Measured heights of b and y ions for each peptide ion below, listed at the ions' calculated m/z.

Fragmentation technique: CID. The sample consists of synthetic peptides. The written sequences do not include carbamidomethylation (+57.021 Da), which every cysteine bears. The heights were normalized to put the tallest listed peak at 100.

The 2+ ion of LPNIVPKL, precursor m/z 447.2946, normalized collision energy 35
<peaks>
#1 (211.14,4) <b2>
#2 (260.20,3) <y2>
#3 (325.19,10) <b3>
#4 (342.23,2) <y6++>
#5 (357.25,22) <y3>
#6 (381.75,11) <b7++>
#7 (390.75,100) <y7++>
#8 (438.27,20) <b4>
#9 (456.32,14) <y4>
#10 (537.34,17) <b5>
#11 (569.40,5) <y5>
#12 (634.39,3) <b6>
#13 (683.45,16) <y6>
#14 (762.49,4) <b7>
#15 (780.50,9) <y7>
</peaks>

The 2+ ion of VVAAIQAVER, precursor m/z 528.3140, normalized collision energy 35
<peaks>
#1 (175.12,21) <y1>
#2 (199.14,73) <b2>
#3 (270.18,42) <b3>
#4 (301.67,2) <y5++>
#5 (304.16,44) <y2>
#6 (341.22,53) <b4>
#7 (358.21,12) <y6++>
#8 (393.73,2) <y7++>
#9 (403.23,36) <y3>
#10 (429.25,59) <y8++>
#11 (454.30,77) <b5>
#12 (474.27,64) <y4>
#13 (582.36,23) <b6>
#14 (602.33,100) <y5>
#15 (653.40,18) <b7>
#16 (715.41,48) <y6>
#17 (752.47,13) <b8>
#18 (786.45,21) <y7>
#19 (857.48,74) <y8>
#20 (881.51,4) <b9>
</peaks>

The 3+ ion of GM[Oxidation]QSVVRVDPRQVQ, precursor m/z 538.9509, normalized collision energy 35
<peaks>
#1 (205.06,5) <b2>
#2 (314.18,3) <y5++>
#3 (333.12,3) <b3>
#4 (371.70,3) <y6++>
#5 (374.20,3) <y3>
#6 (387.70,3) <b7++>
#7 (420.15,3) <b4>
#8 (421.23,10) <y7++>
#9 (437.23,3) <b8++>
#10 (494.75,15) <b9++>
#11 (499.28,7) <y8++>
#12 (519.22,4) <b5>
#13 (530.30,5) <y4>
#14 (548.81,13) <y9++>
#15 (598.35,14) <y10++>
#16 (618.29,3) <b6>
#17 (621.32,3) <b11++>
#18 (627.36,32) <y5>
#19 (641.86,19) <y11++>
#20 (685.35,3) <b12++>
#21 (705.89,100) <y12++>
#22 (734.89,35) <b13++>
#23 (742.38,3) <y6>
#24 (841.45,1) <y7>
#25 (988.49,2) <b9>
</peaks>